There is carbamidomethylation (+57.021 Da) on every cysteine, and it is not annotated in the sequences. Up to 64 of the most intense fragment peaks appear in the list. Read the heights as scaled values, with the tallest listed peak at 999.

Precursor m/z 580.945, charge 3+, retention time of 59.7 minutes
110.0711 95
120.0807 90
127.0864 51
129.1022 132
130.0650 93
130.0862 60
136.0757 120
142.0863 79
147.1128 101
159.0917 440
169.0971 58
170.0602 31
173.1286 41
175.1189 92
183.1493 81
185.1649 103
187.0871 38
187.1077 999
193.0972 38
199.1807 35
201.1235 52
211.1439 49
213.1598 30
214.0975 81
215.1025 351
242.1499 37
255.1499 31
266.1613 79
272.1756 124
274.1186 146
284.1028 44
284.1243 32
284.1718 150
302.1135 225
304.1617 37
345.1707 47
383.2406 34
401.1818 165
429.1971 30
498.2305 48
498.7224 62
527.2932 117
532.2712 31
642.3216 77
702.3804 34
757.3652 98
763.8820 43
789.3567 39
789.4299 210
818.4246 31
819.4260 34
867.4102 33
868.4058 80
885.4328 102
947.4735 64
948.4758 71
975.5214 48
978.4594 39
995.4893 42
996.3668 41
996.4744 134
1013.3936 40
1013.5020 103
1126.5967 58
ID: DVVDWIQQDDGSVHK
How sure: 0.99
Chemical formula: C75H113N21O27
Monoisotopic mass: 1739.8115 Da
Intensity explained: 54%
Cleavages seen: 7 of 14
Stretches of unproven order: D1-V2, V3-D4, W5-D9, G11-S12
Marked peaks: 110.0711 (H immonium), 129.1022 (y1-H2O), 130.0862 (y1-NH3), 147.1128 (y1), 159.0917 (W immonium), 187.1077 (a2), 215.1025 (b2), 242.1499 (int IQ), 266.1613 (y2-H2O), 274.1186 (int DW-CO), 284.1718 (y2), 302.1135 (int DW), 383.2406 (y3), 401.1818 (int VDW), 429.1971 (b4), 498.2305 (y9-H2O++), 498.7224 (y9-NH3++), 527.2932 (y5), 642.3216 (y6)

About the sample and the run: The origin of the sample is Homo sapiens. Fragmentation: HCD.